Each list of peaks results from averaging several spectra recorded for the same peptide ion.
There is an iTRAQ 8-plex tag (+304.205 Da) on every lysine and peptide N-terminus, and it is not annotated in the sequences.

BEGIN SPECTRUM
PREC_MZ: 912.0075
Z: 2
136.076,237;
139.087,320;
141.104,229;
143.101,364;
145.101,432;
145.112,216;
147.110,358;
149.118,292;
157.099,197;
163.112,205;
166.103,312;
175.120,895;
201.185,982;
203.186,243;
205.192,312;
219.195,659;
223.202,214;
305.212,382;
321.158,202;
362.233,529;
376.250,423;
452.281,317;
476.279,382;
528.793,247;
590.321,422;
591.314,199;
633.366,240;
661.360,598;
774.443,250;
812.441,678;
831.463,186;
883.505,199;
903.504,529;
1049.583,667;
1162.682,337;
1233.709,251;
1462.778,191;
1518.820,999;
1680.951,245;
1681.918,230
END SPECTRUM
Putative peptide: GNNALGATALAQVYR (prob. 99%)
Elemental formula: C72[13C]7H131N24[15N]O24 | Explained intensity: 42% | Protein: Phosphoribosylformylglycinamidine synthase (purL, P15254) | Taxon: Escherichia coli | Residues the ladder does not order: A7-Y14
Assignments:
immonium Y 136.08
y1 175.12
cleaved tag 305.21
y2-NH3 321.16
b1 362.23
b2 476.28
b3 590.32
b3 M+1 591.31
a4 633.37
b4 661.36
b5 774.44
b6 831.46
parent-NH3++ 903.50
y10 1049.58
y11 1162.68
y12 1233.71

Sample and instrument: Sample species: Escherichia coli. Note that fragmentation was by HCD.